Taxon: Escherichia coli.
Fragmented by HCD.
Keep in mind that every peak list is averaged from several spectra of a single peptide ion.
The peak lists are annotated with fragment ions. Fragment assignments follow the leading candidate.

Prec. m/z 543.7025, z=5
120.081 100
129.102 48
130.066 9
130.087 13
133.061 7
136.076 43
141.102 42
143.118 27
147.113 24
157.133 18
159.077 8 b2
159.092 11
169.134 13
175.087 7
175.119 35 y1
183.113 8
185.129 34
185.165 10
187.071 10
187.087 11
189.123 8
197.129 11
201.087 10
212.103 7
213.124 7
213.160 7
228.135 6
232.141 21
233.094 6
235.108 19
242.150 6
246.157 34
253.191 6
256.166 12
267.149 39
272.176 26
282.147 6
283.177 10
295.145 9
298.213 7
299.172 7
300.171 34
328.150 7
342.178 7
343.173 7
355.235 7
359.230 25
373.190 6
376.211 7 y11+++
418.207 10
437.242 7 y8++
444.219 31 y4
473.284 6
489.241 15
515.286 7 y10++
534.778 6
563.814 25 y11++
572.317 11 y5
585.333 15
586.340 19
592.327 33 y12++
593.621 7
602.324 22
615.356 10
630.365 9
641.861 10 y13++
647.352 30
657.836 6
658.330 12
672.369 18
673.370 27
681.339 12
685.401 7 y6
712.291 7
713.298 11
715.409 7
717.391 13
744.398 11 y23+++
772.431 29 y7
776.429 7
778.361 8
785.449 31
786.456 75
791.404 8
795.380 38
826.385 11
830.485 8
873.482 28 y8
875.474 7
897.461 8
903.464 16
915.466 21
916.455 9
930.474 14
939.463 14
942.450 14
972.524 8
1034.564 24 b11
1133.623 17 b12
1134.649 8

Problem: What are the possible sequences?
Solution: TGVILGHEGIGVVAEVGPGVTSLKPGDR
Certainty: 99%

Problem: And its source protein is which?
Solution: Alcohol dehydrogenase, propanol-preferring (adhP, P39451), residues 52 to 79.

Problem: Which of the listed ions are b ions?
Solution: b2, b11 and b12.

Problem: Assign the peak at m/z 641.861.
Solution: m/z 641.861 corresponds to y13++, i.e. the last 13 residues (VGPGVTSLKPGDR), charge 2+.

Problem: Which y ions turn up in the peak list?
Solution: y1, y4, y5, y6, y7, y8, y10, y11, y12, y13 and y23.